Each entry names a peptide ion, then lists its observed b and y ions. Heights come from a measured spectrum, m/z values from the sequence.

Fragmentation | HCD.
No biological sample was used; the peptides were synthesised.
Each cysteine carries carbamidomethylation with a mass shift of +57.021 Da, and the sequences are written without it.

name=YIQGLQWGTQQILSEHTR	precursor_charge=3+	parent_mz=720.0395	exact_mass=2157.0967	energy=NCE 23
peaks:
175.119 [1] y_1+
276.167 [3] y_2+
277.155 [29] b_2+
371.696 [3] y_6++
405.213 [24] b_3+
413.226 [5] y_3+
428.238 [2] y_7++
462.235 [9] b_4+
492.267 [1] y_8++
542.268 [4] y_4+
556.296 [1] y_9++
575.319 [10] b_5+
606.820 [4] y_10++
629.300 [13] y_5+
635.331 [27] y_11++
703.377 [7] b_6+
728.371 [36] y_12++
742.384 [18] y_6+
792.400 [38] y_13++
848.942 [12] y_14++
855.468 [7] y_7+
877.453 [97] y_15++
889.457 [4] b_7+
941.482 [100] y_16++
941.976 [95] b_16++
983.527 [7] y_8+
998.024 [4] y_17++
1212.633 [1] y_10+
1269.655 [4] y_11+
1455.734 [1] y_12+

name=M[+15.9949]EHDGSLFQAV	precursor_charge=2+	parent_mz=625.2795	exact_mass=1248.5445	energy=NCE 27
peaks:
118.086 [15] y_1+
189.123 [38] y_2+
317.182 [9] y_3+
393.658 [5] b_7++
414.144 [3] b_3+
464.250 [2] y_4+
467.192 [24] b_8++
529.171 [4] b_4+
531.221 [32] b_9++
566.740 [16] b_10++
586.193 [3] b_5+
673.225 [14] b_6+
786.309 [100] b_7+
933.377 [75] b_8+
1061.436 [33] b_9+
1132.473 [8] b_10+

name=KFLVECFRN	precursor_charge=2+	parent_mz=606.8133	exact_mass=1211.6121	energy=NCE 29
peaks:
133.061 [7] y_1+
276.171 [24] b_2+
289.162 [5] y_2+
389.255 [21] b_3+
436.230 [5] y_3+
488.323 [16] b_4+
540.787 [10] b_8++
542.766 [2] y_8++
596.261 [24] y_4+
617.366 [5] b_5+
725.304 [60] y_5+
777.396 [2] b_6+
824.372 [67] y_6+
924.465 [1] b_7+
937.456 [100] y_7+
1084.524 [71] y_8+

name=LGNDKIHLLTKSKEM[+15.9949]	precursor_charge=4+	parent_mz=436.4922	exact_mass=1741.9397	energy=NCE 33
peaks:
166.053 [32] y_1+
171.113 [16] b_2+
295.096 [11] y_2+
319.663 [9] y_5++
368.202 [2] y_9+++
370.186 [16] y_6++
389.714 [34] b_7++
400.183 [3] b_4+
423.191 [16] y_3+
426.728 [15] y_7++
446.256 [10] b_8++
448.595 [7] y_11+++
483.270 [17] y_8++
486.938 [9] y_12+++
510.223 [54] y_4+
524.952 [20] y_13+++
528.278 [14] b_5+
543.959 [100] y_14+++
551.800 [40] y_9++
608.342 [26] y_10++
638.318 [32] y_5+
641.362 [3] b_6+
672.389 [15] y_11++
729.903 [23] y_12++
739.365 [52] y_6+
778.421 [22] b_7+
852.450 [26] y_7+
891.505 [5] b_8+
965.534 [9] y_8+
1102.593 [2] y_9+

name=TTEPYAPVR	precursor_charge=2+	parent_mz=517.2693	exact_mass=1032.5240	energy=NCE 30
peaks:
175.119 [2] y_1+
203.103 [12] b_2+
303.174 [2] y_5++
332.145 [2] b_3+
351.700 [33] y_6++
371.240 [20] y_3+
442.277 [12] y_4+
605.341 [14] y_5+
702.393 [100] y_6+
831.436 [23] y_7+
932.484 [2] y_8+

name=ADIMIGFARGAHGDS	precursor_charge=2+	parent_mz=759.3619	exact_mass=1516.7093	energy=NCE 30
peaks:
187.071 [5] b_2+
300.155 [91] b_3+
415.157 [17] y_4+
431.196 [40] b_4+
487.726 [7] y_10++
543.216 [5] y_6+
544.280 [22] b_5+
601.301 [4] b_6+
609.788 [24] y_12++
620.816 [12] b_12++
649.327 [6] b_13++
666.330 [22] y_13++
699.317 [6] y_7+
706.841 [12] b_14++
723.843 [4] y_14++
770.354 [14] y_8+
917.422 [15] y_9+
974.444 [100] y_10+
1032.530 [2] b_10+
1087.528 [46] y_11+
1103.567 [16] b_11+
1218.568 [21] y_12+
1240.625 [2] b_12+